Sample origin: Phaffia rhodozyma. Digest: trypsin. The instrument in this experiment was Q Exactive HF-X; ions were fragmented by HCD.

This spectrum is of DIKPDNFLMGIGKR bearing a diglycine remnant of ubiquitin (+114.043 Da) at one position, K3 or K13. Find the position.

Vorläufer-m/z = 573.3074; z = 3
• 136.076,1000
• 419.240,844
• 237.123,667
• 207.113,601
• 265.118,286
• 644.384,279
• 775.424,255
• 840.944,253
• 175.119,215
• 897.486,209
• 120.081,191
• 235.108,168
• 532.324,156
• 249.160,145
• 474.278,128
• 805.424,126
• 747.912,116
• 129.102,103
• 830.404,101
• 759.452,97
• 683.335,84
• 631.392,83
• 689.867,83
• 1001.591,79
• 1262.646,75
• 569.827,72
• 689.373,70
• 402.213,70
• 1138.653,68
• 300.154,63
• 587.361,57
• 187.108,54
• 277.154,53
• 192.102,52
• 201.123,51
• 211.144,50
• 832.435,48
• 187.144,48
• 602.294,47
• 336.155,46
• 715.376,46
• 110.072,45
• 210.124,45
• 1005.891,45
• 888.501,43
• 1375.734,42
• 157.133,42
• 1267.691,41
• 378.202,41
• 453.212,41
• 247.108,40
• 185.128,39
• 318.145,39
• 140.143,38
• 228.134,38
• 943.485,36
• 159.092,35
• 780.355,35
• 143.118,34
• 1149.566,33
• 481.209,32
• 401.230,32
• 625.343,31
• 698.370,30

Agreement with y3 at 474.278, y5 at 644.384 and y6 at 775.424 is found for K13 but not for K3. Modified at K13: DIKPDNFLMGIGK(+114.04)R.

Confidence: near certain, 99%
Fragment annotation:
y1	175.119
y3	474.278
y4	587.361
y5	644.384
y6	775.424
y7	888.501
b6	683.335
b7	830.404
b8	943.485
a2	201.123
F immonium	120.081